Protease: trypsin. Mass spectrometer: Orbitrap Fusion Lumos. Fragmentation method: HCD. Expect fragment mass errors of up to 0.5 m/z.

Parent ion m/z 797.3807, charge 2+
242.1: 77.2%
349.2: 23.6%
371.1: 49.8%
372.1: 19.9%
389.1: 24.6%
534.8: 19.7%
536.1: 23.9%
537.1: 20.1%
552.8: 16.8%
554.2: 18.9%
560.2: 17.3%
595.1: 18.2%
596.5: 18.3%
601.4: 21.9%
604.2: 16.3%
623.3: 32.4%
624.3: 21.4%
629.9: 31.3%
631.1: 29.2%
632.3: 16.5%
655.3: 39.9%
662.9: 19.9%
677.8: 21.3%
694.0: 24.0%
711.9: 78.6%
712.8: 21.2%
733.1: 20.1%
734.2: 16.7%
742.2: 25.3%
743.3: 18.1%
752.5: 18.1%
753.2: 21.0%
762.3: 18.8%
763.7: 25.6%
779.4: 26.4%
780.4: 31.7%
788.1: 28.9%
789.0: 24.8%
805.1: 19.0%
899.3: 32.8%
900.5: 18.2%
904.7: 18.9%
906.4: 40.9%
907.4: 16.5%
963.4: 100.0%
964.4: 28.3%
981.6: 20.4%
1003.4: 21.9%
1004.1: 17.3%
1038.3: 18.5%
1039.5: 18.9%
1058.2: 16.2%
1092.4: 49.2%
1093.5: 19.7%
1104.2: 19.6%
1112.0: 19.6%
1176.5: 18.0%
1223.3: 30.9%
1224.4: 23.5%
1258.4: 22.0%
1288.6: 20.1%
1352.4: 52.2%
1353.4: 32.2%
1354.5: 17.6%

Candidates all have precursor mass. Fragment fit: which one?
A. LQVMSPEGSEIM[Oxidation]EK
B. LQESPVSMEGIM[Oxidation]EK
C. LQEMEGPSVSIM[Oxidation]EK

LQEMEGPSVSIM[Oxidation]EK, labeled C.

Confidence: very high
Fragment ions:
242.1: b2
371.1: b3
536.1: y4
623.3: y5
788.1: precursor-H2O^2+
906.4: y8
907.4: y8 isotope
963.4: y9
964.4: y9 isotope
1092.4: y10
1093.5: y10 isotope
1223.3: y11
1224.4: y11 isotope
1352.4: y12
1353.4: y12 isotope